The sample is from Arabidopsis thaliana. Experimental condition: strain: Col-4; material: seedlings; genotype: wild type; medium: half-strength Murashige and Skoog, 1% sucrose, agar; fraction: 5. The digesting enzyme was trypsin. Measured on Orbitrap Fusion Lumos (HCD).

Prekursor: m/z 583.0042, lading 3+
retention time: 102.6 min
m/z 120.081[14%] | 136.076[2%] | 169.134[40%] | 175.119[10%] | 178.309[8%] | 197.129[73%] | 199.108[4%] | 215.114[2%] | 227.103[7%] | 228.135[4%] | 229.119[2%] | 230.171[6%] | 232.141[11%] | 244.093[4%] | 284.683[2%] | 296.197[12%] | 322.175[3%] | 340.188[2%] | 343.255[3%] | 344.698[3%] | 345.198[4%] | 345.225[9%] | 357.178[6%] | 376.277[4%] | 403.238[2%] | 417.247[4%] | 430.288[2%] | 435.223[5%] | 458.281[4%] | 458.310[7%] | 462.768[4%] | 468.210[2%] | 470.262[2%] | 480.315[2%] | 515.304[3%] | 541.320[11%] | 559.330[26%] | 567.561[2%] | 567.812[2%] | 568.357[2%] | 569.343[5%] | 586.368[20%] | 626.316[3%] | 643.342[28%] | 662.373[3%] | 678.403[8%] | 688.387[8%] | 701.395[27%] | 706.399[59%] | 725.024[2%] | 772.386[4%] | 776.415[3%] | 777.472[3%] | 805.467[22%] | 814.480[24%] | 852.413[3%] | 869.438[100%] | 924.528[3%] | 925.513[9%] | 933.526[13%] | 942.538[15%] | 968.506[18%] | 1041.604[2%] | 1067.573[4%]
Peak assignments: 706.399 b4 | 701.395 y6 | 559.330 b3 | 814.480 y7 | 805.467 b5 | 586.368 y5 | 942.538 y8 | 120.081 imm. F | 933.526 b6 | 541.320 b3-H2O | 232.141 y2 | 175.119 y1 | 345.225 y3 | 925.513 y8-NH3 | 688.387 b4-H2O | 678.403 a4 | 458.310 y4 | 230.171 cleaved tag | 357.178 int. QLN(+0.98) | 569.343 y5-NH3 | 458.281 b2 | 244.093 int. N(+0.98)Q | 345.198 b1 | 228.135 int. VQ | 777.472 a5 | 215.114 y2-NH3 | 1041.604 y9 | 470.262 int. LN(+0.98)QL | 430.288 a2 | 229.119 int. LN(+0.98)
Potential peptides:
  (+229.16)-DLTFVQLN(+0.98)QLIGR - very strong, 99%
Molecular formula: C76[13C]4H132N19[15N]O23 | Calculated monoisotopic mass: 1745.9879 Da | Intensity explained: 49% | Backbone bonds with an ion: 12 of 12 | Neutral mass: 1745.991 Da | Order taken from the database: none